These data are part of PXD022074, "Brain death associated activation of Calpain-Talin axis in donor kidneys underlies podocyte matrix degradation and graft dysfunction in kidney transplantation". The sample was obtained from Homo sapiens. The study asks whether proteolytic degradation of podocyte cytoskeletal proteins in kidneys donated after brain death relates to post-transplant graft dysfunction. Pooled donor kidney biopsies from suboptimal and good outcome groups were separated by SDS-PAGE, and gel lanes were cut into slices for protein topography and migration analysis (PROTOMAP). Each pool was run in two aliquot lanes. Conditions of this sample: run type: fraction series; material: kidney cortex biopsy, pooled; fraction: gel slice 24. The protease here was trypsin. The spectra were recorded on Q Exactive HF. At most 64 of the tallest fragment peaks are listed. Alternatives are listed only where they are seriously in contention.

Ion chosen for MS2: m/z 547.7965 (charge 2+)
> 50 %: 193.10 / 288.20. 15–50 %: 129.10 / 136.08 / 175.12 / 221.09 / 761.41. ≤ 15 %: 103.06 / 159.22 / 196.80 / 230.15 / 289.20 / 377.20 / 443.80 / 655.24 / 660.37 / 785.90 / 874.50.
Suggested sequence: GYLTKEDLR [0.99]
Calculated mass: 1093.5768 Da
Matched intensity: 80%
From protein: Protein S100-A10 (S100A10, P60903)
Taxon: Homo sapiens
Residues whose order the peaks leave open: G1-Y2, K5-D7
Explained peaks: y2 (288.20), a2 (193.10), y6 (761.41), b2 (221.09), imm(Y) (136.08), y1 (175.12), y5 (660.37), y7 (874.50), int TK (230.15)